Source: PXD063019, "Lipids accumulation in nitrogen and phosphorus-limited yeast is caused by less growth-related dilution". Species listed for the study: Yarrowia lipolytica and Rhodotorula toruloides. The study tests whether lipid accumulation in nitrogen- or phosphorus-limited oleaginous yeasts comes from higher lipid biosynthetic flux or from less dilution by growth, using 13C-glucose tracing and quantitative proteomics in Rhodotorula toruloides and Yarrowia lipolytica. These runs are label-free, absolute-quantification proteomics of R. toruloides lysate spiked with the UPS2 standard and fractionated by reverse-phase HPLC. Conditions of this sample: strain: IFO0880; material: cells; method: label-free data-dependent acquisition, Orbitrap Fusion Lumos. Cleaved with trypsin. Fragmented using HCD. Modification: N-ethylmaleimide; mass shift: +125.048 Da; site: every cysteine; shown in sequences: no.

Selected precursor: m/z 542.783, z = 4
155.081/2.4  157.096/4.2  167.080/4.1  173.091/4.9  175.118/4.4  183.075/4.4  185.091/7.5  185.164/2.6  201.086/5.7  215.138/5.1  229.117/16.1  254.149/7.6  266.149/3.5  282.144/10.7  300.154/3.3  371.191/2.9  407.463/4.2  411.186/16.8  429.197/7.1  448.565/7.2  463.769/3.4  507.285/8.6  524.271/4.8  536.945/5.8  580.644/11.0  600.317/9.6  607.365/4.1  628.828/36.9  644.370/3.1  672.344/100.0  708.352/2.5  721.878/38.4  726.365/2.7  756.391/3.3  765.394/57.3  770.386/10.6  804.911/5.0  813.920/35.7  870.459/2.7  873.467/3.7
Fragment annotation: 175.118: y1+ +R; 607.365: y5+; 463.769: y7++ +YR; 507.285: y8++ +S; 600.317: y10++ +DA; 628.828: y11++ +G; 672.344: y12++ +S; 448.565: y12+++; 721.878: y13++ +V; 765.394: y14++ +S; 813.920: y15++ +P; 870.459: y16++ +I; 580.644: y16+++; 201.086: b2+ +EA; 300.154: b3+ +V; 429.197: b4+ +E; 726.365: b7+ +IPS; 756.391: y14-H2O++; 804.911: y15-H2O++; 183.075: b2-H2O+; 282.144: b3-H2O+; 411.186: b4-H2O+; 524.271: b5-H2O+; 708.352: b7-H2O+; 173.091: a2+; 157.096: internal PS-CO; 167.080: internal PS-H2O; 185.091: internal PS; 229.117: internal VE; 371.191: internal PSVS
Rank 1: EAVEIPSVSGDASYRPHVVR
Certainty: confident, 99%
Chemical formula: C94H150N28O31
Calculated monoisotopic mass: 2167.1022 Da
Explained intensity: 90%
Cleavages seen: 13 of 19
Order not shown by the fragments: E1-A2, D11-A12, Y14-R15, P16-V19